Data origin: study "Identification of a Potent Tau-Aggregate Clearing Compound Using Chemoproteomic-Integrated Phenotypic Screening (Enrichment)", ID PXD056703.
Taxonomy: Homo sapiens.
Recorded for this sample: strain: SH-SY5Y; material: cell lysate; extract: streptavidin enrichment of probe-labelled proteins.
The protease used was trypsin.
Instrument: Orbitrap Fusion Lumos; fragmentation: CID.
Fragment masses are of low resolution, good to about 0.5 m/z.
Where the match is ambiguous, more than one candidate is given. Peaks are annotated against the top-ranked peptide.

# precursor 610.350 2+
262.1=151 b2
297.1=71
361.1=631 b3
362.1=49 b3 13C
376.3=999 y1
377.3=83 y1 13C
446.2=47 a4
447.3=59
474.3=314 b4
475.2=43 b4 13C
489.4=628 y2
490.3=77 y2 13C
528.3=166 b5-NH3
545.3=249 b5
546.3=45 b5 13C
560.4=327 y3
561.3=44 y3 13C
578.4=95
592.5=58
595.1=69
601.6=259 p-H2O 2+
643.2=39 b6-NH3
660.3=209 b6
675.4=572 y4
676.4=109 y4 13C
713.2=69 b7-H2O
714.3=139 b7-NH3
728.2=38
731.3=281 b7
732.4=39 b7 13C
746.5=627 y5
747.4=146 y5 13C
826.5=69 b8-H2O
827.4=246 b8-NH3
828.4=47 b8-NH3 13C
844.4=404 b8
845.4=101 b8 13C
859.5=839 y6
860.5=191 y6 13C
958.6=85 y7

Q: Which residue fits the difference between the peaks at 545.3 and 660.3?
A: The gap equals 115.0 and corresponds to aspartate (D), which has a residue mass of 115.0.

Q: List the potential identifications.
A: M[Oxidation]NVLADALK[TMT6plex]
Match confidence: almost certain, 99%
Other contenders: none

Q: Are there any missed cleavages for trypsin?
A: The peptide contains none.

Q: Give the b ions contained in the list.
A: b2, b3, b4, b5, b6, b7 and b8.

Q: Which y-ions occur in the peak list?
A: y1, y2, y3, y4, y5, y6 and y7.

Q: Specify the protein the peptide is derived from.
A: Small ribosomal subunit protein uS8 (RPS15A, P62244), residues 4 to 12.